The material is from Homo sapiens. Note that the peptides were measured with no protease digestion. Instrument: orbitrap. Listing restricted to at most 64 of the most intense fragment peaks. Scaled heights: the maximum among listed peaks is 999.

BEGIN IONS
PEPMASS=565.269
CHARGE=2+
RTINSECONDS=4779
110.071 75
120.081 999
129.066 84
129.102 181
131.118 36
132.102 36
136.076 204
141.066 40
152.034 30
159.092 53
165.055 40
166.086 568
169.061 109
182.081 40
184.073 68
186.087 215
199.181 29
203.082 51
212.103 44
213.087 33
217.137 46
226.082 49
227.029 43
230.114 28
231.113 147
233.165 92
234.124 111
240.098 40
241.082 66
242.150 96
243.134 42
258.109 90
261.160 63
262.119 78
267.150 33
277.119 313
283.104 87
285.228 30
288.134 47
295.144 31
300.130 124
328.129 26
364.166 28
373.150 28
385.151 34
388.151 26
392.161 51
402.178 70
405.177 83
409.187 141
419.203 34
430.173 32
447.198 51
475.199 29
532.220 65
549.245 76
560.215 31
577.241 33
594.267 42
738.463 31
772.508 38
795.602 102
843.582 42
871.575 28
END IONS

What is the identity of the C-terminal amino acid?
Phenylalanine (F).

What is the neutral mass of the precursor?
1128.523 Da [(m/z − 1.00728) × 2].

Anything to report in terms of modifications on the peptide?
No modification to report.

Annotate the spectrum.
166.086 = y1, 186.087 = b2, 300.130 = b3, 447.198 = b4, 594.267 = b5, 277.119 = y2-H2O, 405.177 = y3-H2O, 169.061 = b2-NH3, 283.104 = b3-NH3, 430.173 = b4-NH3, 577.241 = b5-NH3, 419.203 = a4, 230.114 = int. QE-CO, 233.165 = int. FL-CO, 234.124 = int. NF-CO, 240.098 = int. QE-H2O, 242.150 = int. LQ, 258.109 = int. QE, 261.160 = int. FL, 262.119 = int. NF, 267.150 = int. FF-CO, 295.144 = int. FF, 409.187 = int. NFF, 120.081 = immonium F

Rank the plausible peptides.
GQNFFLQEF 99%

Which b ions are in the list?
b2, b3, b4 and b5.

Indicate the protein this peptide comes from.
Alpha-mannosidase 2C1 (MAN2C1, Q9NTJ4), residues 353 to 361.

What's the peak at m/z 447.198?
The peak at m/z 447.198 belongs to b4, i.e. the first 4 residues (GQNF), charge 1+.